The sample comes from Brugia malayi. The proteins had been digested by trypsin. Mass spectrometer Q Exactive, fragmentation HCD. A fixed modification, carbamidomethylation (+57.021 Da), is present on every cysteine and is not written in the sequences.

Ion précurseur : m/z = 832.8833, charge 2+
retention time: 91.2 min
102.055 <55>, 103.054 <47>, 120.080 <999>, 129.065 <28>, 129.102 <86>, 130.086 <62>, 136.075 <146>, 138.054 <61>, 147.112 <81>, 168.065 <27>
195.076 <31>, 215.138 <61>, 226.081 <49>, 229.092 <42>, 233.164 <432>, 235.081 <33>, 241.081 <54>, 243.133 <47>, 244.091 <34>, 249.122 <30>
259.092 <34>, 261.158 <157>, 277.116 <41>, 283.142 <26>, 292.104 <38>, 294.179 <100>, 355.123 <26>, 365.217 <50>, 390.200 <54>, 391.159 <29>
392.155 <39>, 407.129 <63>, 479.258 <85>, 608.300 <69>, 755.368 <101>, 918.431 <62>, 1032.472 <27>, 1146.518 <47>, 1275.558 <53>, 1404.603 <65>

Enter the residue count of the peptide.
Residues: 13.

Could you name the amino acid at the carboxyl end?
Lysine (K)

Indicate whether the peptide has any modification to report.
No, none.

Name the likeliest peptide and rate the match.
FLEENNYFENAFK [99%]

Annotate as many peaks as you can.
120.080 imm. F | 233.164 a2 | 261.158 b2 | 136.075 imm. Y | 755.368 y6 | 294.179 y2 | 129.102 y1-H2O | 479.258 y4 | 147.112 y1 | 608.300 y5 | 1404.603 y11 | 918.431 y7 | 130.086 y1-NH3 | 215.138 int(LE-CO) | 102.055 imm. E | 241.081 int(EE-H2O) | 390.200 b3 | 1275.558 y10 | 365.217 y3 | 226.081 int(EN-H2O) | 243.133 int(LE) | 1146.518 y9 | 229.092 int(NN) | 277.116 int(FE) | 392.155 int(NNY) | 244.091 int(EN) | 259.092 int(EE) | 249.122 int(FE-CO) | 391.159 int(FEN) | 1032.472 y8

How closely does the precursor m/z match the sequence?
Calculated m/z: 832.8832; error: +0.1 ppm.